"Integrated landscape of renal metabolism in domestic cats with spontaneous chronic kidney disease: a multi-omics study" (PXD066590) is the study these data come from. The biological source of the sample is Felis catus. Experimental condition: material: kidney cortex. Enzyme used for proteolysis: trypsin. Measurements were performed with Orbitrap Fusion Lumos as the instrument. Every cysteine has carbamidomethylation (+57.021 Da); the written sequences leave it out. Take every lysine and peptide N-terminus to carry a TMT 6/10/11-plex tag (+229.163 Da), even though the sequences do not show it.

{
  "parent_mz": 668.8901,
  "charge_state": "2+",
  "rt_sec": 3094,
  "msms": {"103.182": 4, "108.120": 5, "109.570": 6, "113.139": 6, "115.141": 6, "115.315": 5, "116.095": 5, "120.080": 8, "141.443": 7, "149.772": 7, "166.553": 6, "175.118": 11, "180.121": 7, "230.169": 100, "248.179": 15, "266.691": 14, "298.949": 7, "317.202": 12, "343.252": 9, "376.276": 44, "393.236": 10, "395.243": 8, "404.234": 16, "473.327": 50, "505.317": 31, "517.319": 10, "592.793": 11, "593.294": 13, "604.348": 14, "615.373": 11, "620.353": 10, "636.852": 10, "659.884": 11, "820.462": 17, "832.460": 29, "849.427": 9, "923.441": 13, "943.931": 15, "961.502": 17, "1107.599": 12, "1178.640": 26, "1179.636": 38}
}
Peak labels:
- cleaved tag, 230.169
- y1, 376.276
- y2, 505.317
- b6, 832.460
- y5, 820.462
- b7, 961.502
- b2, 404.234
- b1, 317.202
- p-H2O²⁺, 659.884
- b3, 517.319
Sequence: SSLDISEK
Assignment confidence: high
Also possible: none close
Modified residues: only the fixed ones | Formula: C52[13C]8H103N11[15N]2O20 | Theoretical neutral mass: 1335.7651 Da | Error: +0.4 ppm | Share of listed intensity explained: 43% | Bond coverage: 5 of 7 | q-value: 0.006 | From protein: Zinc finger and BTB domain containing 8A (ZBTB8A, A0ABI8AMK7) | Protein positions: 130-137 | Protein's organism: Felis catus | Measured neutral mass: 1335.766 Da | Stretches of unproven order: D4-S6